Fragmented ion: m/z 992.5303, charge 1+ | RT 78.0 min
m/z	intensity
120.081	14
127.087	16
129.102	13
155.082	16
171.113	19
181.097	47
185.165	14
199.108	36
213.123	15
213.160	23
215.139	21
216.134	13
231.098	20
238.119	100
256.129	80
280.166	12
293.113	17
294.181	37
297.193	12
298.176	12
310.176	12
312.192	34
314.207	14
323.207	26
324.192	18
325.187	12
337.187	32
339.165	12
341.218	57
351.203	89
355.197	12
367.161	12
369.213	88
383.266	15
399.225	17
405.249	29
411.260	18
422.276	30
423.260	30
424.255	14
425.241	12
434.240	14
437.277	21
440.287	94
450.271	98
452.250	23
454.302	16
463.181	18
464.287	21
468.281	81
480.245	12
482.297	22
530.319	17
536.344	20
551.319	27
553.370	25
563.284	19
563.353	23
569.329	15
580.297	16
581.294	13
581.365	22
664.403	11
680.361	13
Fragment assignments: 155.082 (b2); 256.129 (b3); 369.213 (b4); 468.281 (b5); 581.365 (b6); 293.113 (y2-H2O); 351.203 (b4-H2O); 450.271 (b5-H2O); 563.353 (b6-H2O); 664.403 (b7-H2O); 127.087 (a2); 341.218 (a4); 440.287 (a5); 553.370 (a6); 294.181 (PTL-H2O internal); 312.192 (PTL internal); 314.207 (TLV internal); 411.260 (PTLV internal)
Peptide matches:
- GPTLVITEY 0.99
Modifications: none | Formula: C46H73N9O15 | Precursor error: +0.4 ppm | Cleavages seen: 5 of 8 | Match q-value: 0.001 | Protein match: Mast/stem cell growth factor receptor Kit (KIT, P10721) | Organism: Homo sapiens

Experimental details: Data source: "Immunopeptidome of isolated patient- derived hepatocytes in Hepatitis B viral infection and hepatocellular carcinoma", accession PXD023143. The specimen is from Homo sapiens. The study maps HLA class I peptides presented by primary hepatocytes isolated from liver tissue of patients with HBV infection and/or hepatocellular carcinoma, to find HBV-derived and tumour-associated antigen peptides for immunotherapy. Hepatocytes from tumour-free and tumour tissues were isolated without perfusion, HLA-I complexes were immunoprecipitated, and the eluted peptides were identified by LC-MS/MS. The sample: extract: HLA-I bound peptides (immunoprecipitation). Peptides analyzed as is, no protease digest. Data were collected with HCD fragmentation on Orbitrap Fusion Lumos.